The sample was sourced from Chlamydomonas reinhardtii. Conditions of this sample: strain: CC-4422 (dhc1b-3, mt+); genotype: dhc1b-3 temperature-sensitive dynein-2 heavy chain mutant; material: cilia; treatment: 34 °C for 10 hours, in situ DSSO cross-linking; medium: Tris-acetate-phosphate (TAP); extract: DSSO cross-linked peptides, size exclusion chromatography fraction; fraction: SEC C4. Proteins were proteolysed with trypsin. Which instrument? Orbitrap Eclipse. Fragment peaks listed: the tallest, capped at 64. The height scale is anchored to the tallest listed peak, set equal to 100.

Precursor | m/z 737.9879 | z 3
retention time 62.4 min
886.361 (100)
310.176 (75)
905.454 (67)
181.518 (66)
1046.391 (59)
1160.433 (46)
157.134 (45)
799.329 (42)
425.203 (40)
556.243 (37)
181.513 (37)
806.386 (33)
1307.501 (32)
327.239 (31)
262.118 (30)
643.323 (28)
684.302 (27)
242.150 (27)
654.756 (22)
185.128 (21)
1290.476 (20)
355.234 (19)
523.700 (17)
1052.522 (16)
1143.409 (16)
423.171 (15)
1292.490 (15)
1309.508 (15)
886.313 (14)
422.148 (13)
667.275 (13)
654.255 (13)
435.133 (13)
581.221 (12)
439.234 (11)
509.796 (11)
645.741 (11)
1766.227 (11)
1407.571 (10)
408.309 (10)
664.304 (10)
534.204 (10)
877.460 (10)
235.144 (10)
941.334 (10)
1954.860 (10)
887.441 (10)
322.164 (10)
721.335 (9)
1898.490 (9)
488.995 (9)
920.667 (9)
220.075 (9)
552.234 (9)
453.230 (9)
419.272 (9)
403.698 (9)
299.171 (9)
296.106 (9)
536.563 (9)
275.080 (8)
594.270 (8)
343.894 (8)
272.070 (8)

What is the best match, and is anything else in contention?
ALGIQC[+57.0215]YVFNC[+57.0215]SDQMDYK - 0.99

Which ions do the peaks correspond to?
157.134 (a2); 185.128 (b2); 242.150 (b3); 262.118 (internal FN); 275.080 (internal NC[+57.0215]); 299.171 (internal GIQ); 310.176 (y2); 327.239 (a4); 355.234 (b4); 422.148 (internal FNC[+57.0215]); 423.171 (internal C[+57.0215]YV); 425.203 (y3); 523.700 (y8^2); 556.243 (y4); 643.323 (b6); 645.741 (y10-NH3^2); 654.255 (y10^2); 667.275 (y5-NH3); 684.302 (y5); 799.329 (y6); 806.386 (b7); 877.460 (a8); 886.361 (y7); 887.441 (b8-H2O); 905.454 (b8); 1046.391 (y8); 1052.522 (b9); 1143.409 (y9-NH3); 1160.433 (y9); 1290.476 (y10-NH3); 1307.501 (y10)

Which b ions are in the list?
b2, b3, b4, b6, b7, b8 and b9.

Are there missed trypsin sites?
None present.

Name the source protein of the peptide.
Dynein beta chain, flagellar outer arm (ODA4, Q39565), residues 1935 to 1952 (shared; other genes: 1).

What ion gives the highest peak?
m/z 886.361, ion y7, the last 7 residues (SDQMDYK), charge 1+.